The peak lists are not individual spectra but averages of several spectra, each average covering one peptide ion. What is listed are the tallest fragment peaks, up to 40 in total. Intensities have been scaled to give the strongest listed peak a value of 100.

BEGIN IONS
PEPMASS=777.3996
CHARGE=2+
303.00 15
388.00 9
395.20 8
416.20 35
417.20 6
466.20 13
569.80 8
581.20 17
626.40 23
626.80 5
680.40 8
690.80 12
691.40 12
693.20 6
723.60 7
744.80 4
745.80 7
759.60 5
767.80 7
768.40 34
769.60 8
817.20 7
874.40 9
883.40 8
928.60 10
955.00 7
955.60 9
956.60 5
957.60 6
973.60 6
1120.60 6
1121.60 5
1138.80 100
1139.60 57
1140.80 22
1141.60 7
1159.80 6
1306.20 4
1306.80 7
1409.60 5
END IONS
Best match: [Acetyl]-MEIPIFTVDAFTK
Chance of being right: 0.99
Formula: C73H112N14O21S | Calculated mass: 1552.7847 Da | Matched intensity: 65% | Stretches of unproven order: P4-I5, F6-T7, T12-K13
Fragment ions:
303.00	b2
388.00	a3
395.20	y3
416.20	b3
417.20	b3 13C
466.20	y4
569.80	y10++
581.20	y5
626.40	b5
680.40	y6
690.80	y12++
768.40	p-H2O++
874.40	b7
928.60	y8
955.60	b8-H2O
956.60	b8-H2O 13C
973.60	b8
1120.60	y10-H2O
1138.80	y10
1159.80	b10
1306.80	b11

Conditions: The origin of the sample is Danio rerio. Dissociation method: CID. MS2 resolution: low (0.5 m/z tolerance).